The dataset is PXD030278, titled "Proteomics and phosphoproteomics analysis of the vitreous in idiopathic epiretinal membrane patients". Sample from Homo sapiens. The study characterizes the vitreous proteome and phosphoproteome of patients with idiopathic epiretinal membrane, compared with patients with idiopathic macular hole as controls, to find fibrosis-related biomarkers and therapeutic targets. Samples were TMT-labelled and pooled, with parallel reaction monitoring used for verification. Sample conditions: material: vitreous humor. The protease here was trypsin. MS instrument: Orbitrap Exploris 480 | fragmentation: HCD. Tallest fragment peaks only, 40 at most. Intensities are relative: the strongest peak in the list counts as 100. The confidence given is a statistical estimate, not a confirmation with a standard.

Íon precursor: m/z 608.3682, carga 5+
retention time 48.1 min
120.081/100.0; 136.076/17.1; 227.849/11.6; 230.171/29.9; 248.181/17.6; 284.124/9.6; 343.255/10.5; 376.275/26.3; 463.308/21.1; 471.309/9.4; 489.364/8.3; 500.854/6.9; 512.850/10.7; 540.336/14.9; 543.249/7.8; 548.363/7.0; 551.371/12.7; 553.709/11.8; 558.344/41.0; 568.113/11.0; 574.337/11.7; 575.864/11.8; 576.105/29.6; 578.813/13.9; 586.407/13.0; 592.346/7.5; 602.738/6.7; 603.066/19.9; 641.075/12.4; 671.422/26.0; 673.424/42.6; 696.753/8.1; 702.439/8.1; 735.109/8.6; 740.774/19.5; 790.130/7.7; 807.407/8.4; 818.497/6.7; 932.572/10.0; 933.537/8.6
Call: (+229.16)-LQSLFDSPDFSK(+229.16)ITGK(+229.16)PIK(+229.16) - 0.99
Elemental formula: C130[13C]16H237N27[15N]4O37
Calculated mass: 3036.8035 Da
Precursor error: +0.4 ppm
Matched intensity: 62%
Bonds covered: 15 of 18
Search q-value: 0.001
Observed mass: 3036.805 Da
Order taken from the database: S11-I13, G15-K16
Identified fragments:
120.081/100.0 Imm-F; 136.076/17.1 ?; 227.849/11.6 ?; 230.171/29.9 cleaved tag; 248.181/17.6 ?; 284.124/9.6 ?; 343.255/10.5 b1; 376.275/26.3 y1; 463.308/21.1 ?; 471.309/9.4 b2; 489.364/8.3 y2; 500.854/6.9 y5^2; 512.850/10.7 ?; 540.336/14.9 b3-18; 543.249/7.8 ?; 548.363/7.0 ?; 551.371/12.7 y6^2; 553.709/11.8 y9^3; 558.344/41.0 b3; 568.113/11.0 ?; 574.337/11.7 ?; 575.864/11.8 ?; 576.105/29.6 ?; 578.813/13.9 ?; 586.407/13.0 y3; 592.346/7.5 ?; 602.738/6.7 y10^3; 603.066/19.9 ?; 641.075/12.4 y11^3; 671.422/26.0 b4; 673.424/42.6 y12^3; 696.753/8.1 ?; 702.439/8.1 y13^3; 735.109/8.6 ?; 740.774/19.5 y14^3; 790.130/7.7 ?; 807.407/8.4 ?; 818.497/6.7 b5; 932.572/10.0 ?; 933.537/8.6 b6